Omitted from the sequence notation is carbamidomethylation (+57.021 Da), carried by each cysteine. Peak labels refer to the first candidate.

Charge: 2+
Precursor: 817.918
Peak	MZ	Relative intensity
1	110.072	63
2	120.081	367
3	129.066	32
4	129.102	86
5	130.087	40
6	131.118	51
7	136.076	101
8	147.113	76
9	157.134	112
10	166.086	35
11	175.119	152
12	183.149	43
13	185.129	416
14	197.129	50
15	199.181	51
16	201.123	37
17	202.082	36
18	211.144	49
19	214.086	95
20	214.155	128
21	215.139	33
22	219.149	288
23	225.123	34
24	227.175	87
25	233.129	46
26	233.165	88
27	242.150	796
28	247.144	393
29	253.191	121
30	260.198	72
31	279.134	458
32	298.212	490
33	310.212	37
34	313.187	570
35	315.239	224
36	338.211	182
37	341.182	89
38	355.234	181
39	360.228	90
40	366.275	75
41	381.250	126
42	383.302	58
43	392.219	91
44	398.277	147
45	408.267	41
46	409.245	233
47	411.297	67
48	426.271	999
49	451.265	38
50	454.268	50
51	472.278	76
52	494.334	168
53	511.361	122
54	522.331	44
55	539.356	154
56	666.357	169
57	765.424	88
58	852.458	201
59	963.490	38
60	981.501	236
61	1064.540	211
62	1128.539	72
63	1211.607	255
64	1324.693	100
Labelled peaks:
175.12  y1
451.27  y3
666.36  y5
765.42  y6
852.46  y7
981.50  y8
1128.54  y9
247.14  b2
360.23  b3
963.49  y8-H2O
1064.54  y9-CH4SO
1211.61  y10-CH4SO
1324.69  y11-CH4SO
219.15  a2
120.08  Imm-F
136.08  Imm-Y
Top candidate: VFLFM(+15.99)ESVSQLYR (99%)
Calculated monoisotopic mass: 1633.8174 Da; Intensity explained: 28%; Precursor neutral mass: 1633.821 Da; Order not shown by the fragments: V1-F2, S9-Q10, L11-Y12

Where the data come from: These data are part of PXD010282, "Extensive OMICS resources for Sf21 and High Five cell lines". The study covers Spodoptera frugiperda and Trichoplusia ni. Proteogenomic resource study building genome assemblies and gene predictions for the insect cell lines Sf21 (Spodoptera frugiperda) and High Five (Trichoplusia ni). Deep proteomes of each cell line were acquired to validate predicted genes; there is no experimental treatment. Sample conditions: strain: Sf21; material: cells; extract: tryptic peptides, high pH reversed-phase prefractionated; method: MaxQuant Andromeda peak list, HCD FTMS. The proteins underwent trypsin digestion. The software merged each recognised isotope cluster into one peak at charge 1.